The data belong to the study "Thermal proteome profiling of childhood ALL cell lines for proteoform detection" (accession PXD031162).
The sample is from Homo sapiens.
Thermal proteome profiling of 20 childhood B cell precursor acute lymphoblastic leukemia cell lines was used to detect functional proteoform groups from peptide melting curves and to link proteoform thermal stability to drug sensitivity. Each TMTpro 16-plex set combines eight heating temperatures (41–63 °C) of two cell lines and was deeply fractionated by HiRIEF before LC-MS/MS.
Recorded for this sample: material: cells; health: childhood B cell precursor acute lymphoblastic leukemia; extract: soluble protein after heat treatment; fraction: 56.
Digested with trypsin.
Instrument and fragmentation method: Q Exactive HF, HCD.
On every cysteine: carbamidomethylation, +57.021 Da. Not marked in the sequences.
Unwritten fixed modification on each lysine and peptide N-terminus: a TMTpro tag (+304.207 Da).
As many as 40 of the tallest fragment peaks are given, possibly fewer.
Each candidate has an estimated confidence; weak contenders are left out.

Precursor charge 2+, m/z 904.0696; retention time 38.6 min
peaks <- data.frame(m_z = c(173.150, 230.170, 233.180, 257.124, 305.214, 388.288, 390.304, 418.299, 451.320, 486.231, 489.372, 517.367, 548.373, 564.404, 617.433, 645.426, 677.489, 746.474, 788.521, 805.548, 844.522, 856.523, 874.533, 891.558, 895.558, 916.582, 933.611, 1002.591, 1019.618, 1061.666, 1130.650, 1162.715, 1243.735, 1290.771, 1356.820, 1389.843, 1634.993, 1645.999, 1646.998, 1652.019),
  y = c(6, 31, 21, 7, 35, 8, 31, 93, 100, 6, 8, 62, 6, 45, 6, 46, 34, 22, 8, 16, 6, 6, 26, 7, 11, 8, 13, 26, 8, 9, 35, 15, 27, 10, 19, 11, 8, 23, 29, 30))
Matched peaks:
| m/z | ion |
|---|---|
| 257.124 | internal QQ |
| 305.214 | intact tag |
| 390.304 | a1 |
| 418.299 | b1 |
| 451.320 | y1 |
| 486.231 | internal QTQQ |
| 489.372 | a2 |
| 517.367 | b2 |
| 564.404 | y2 |
| 617.433 | a3 |
| 645.426 | b3 |
| 677.489 | y3 |
| 746.474 | b4 |
| 788.521 | y4-NH3 |
| 805.548 | y4 |
| 856.523 | b5-H2O |
| 874.533 | b5 |
| 895.558 | p-NH3++ |
| 916.582 | y5-NH3 |
| 933.611 | y5 |
| 1002.591 | b6 |
| 1061.666 | y6 |
| 1130.650 | b7 |
| 1162.715 | y7 |
| 1243.735 | b8 |
| 1290.771 | y8 |
| 1356.820 | b9 |
| 1389.843 | y9 |
Putative peptide: LVQTQQQLIK
Estimated probability: 0.99
Calculated monoisotopic mass: 1806.1224 Da | Intensity explained: 80% | Backbone bonds with an ion: 9 of 9 | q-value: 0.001 | From protein: Sorting nexin-2 (SNX2, O60749) | Taxon: Homo sapiens | Neutral mass: 1806.125 Da | Termini: one end was not made by the enzyme | Order taken from the database: none